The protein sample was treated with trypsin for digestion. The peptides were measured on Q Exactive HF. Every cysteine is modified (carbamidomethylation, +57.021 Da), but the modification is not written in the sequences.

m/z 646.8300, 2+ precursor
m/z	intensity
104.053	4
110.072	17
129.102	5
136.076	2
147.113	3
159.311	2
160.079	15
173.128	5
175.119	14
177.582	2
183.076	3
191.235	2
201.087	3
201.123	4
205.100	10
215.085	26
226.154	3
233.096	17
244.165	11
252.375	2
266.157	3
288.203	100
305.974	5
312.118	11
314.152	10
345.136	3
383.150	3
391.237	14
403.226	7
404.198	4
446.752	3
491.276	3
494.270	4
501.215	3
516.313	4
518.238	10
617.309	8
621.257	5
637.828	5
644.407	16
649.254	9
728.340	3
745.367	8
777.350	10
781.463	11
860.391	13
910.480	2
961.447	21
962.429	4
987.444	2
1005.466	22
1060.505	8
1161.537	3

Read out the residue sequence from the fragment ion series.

The uncharged mass of the precursor at m/z 646.8300 (2+) is 1291.645 Da.

y ladder from the C-terminus, baseline water + proton = 19.018:
y1 175.119: +156.101 = R
y2 288.203: +113.084 = L/I
y3 403.226: +115.023 = D
y4 516.313: +113.087 = L/I
y5 644.407: +128.094 = K
y6 781.463: +137.056 = H
Remaining mass between the last y ion and MH+: 511.19 = a gap (residues unknown)

From the N-terminus, the b series, with one proton (1.007) as its origin:
b ion 183.076: +182.069 = a gap (residues unknown)
b ion 312.118: +129.042 = E
b ion 649.254: +337.136 = a gap (residues unknown)
b ion 777.350: +128.096 = K
b ion 1005.466: +228.116 = a gap that may be D + L/I, or E + V (this step gives no order)
Remaining mass between the last b ion and MH+ - H2O: 269.18 = a gap that may be L/I + R (this step gives no order)

Between the cleavages of b 312.118 and y 781.463, by the precursor mass: 200.08 = a gap that may be A + E (this step gives no order)

Reading, N- to C-terminus: [182.069 Da]E[200.08 Da]HKLDLR (unresolved stretches are given as masses). Any L could be I.

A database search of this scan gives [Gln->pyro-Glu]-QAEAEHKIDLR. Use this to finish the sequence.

[Gln->pyro-Glu]-QA weighs 182.069, for the gap of 182.069.
AE weighs 200.080, for the gap of 200.08.
Peptide mass: 1291.652 Da (calculated).

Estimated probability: 90%
Explained peaks:
110.072 → H immonium
175.119 → y(1)
183.076 → b(2)
201.087 → int. AE
288.203 → y(2)
312.118 → b(3)
391.237 → y(6)^2+
403.226 → y(3)
446.752 → y(7)-H2O^2+
491.276 → y(8)^2+
494.270 → int. HKID
516.313 → y(4)
621.257 → a(6)
637.828 → p-H2O^2+
644.407 → y(5)
649.254 → b(6)
777.350 → b(7)
781.463 → y(6)
987.444 → b(9)-H2O
1005.466 → b(9)
Probably co-isolated: MTVTDQVNCPK/2 at m/z 646.80, with y(1) 147.113, b(2) 233.096, y(2) 244.165, y(3) 404.198, y(4) 518.238, y(5) 617.309, y(6) 745.367, y(7) 860.391, y(9) 1060.505